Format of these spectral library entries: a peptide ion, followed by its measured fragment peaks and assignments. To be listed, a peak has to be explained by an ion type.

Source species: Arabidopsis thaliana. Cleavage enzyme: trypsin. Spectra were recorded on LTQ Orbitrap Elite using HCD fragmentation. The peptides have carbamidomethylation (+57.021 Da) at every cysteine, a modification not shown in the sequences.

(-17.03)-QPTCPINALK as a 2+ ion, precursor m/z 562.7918
129.10 54 y(1)-H2O
130.09 46 y(1)-NH3
133.04 68 C(cam) immonium
147.11 65 y(1)
181.10 73 a(2)
209.09 85 b(2)
260.20 47 y(2)
331.23 36 y(3)
445.28 71 y(4)
655.41 100 y(6)
Conf.: 99%